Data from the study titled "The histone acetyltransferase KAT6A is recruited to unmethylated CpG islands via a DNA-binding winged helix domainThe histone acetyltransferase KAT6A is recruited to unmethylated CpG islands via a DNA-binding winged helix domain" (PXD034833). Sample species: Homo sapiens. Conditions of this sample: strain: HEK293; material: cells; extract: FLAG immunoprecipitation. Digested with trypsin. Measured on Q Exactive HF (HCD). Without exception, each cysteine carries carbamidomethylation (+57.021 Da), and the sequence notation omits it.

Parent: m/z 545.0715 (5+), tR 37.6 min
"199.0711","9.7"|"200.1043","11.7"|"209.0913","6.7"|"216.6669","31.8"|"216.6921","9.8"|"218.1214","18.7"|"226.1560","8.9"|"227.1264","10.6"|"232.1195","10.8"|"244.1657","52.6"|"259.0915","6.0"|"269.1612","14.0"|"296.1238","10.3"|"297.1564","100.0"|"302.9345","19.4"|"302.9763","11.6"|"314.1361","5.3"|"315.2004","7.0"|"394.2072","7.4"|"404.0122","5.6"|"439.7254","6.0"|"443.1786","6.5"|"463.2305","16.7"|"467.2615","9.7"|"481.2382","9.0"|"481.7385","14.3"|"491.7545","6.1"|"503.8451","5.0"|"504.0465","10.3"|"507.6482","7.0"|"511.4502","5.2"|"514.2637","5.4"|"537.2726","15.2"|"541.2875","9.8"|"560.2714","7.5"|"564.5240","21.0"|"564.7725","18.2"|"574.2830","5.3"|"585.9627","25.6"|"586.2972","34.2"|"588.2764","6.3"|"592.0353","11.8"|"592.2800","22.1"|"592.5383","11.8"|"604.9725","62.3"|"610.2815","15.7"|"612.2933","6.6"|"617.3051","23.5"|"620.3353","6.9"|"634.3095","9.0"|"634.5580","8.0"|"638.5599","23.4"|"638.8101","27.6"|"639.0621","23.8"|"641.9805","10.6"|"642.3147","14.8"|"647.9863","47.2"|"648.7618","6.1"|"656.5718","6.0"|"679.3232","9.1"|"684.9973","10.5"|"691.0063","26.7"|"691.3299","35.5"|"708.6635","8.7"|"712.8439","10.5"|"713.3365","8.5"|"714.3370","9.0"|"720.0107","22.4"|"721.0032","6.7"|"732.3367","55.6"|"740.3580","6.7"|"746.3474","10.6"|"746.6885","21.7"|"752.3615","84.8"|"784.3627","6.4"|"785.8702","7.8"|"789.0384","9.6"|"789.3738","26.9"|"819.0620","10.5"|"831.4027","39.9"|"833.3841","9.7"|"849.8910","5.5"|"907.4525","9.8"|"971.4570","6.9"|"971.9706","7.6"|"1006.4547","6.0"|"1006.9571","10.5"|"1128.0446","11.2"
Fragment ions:
  226.1560 y2-18
  244.1657 y2
  296.1238 int(PSE-18)
  297.1564 int(PAQ)
  314.1361 int(PSE)
  315.2004 y3
  394.2072 int(PAQP)
  443.1786 int(PSEE)
  467.2615 b5
  481.2382 int(PAQPS)
  537.2726 y10^2
  585.9627 y16^3
  586.2972 y16^3+i
  588.2764 b17^3
  604.9725 y17^3
  610.2815 int(PAQPSE)
  617.3051 y6
  634.3095 b7-17
  638.8101 b13^2
  647.9863 y18^3
  691.0063 y19^3
  714.3370 y7-18
  720.0107 y20^3
  732.3367 y7
  752.3615 y21^3
  831.4027 y8
  971.4570 y18^2
  1128.0446 y21^2
Best hit: VAPAQPSEEGPGRKDENKVDGMNAPK
Certainty: 0.99
Other candidates: none
PTMs: none
Formula: C113H185N35O41S
Calculated monoisotopic mass: 2720.3188 Da
Precursor mass error: +0.9 ppm
Share of listed intensity explained: 52%
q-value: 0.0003
Residues whose order the peaks leave open: V1-Q5, P11-R13, K14-E16, G21-N23, P25-K26